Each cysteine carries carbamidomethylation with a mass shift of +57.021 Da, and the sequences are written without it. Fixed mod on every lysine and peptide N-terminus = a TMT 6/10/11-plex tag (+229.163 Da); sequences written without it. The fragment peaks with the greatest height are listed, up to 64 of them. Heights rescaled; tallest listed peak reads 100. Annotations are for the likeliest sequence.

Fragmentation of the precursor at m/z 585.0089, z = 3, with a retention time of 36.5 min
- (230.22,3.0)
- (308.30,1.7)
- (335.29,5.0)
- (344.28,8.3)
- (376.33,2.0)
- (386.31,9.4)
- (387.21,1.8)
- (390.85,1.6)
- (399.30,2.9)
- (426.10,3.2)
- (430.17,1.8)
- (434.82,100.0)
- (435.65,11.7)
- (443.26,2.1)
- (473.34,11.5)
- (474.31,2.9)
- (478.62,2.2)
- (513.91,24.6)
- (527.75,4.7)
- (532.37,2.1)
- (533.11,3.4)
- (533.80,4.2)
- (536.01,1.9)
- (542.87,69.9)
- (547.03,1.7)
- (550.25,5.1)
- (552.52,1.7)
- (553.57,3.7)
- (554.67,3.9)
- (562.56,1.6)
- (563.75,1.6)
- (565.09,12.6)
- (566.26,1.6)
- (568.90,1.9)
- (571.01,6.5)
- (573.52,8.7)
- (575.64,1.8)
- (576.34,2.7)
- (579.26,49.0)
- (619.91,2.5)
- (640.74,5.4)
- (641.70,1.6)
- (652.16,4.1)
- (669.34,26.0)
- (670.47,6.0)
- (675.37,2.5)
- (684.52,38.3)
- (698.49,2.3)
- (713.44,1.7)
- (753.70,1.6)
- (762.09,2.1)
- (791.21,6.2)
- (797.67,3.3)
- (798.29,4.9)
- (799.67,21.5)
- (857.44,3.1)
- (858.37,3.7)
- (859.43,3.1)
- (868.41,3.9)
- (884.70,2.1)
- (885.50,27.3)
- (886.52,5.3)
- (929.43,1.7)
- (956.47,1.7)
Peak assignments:
y2 +PK	473.34
y5 +PAR	797.67
y5++	399.30
y6++ +A	434.82
y8++ +SE	542.87
y11++ +PAD	684.52
b1 +R	386.31
b4 +PAD	669.34
b4++	335.29
b6 +SE	885.50
b6++	443.26
precursor-H2O+++	579.26
b1 isotope	387.21
y2 isotope	474.31
b4 isotope	670.47
b6 isotope	886.52
Candidates:
  RPADSEAPARPK [99%]
Precursor error: +0.0 ppm
Share of listed intensity explained: 63%
Bonds covered: 5 of 11
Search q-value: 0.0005
Protein: Transcriptional repressor protein-related (PAPYR_7860, A0ABQ8UC19)
Species: Paratrimastix pyriformis
Order not shown by the fragments: P2-D4, S5-E6, P8-R10, P11-K12

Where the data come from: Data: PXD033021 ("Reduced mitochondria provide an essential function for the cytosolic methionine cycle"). Origin (species): Paratrimastix pyriformis. Sample details: material: cells; tmt channels: differential centrifugation subcellular fractions (LOPIT). Proteolysis: trypsin. Instrument: Orbitrap Fusion; fragmentation: CID. Low-resolution MS/MS; allow 0.5 m/z on fragment masses.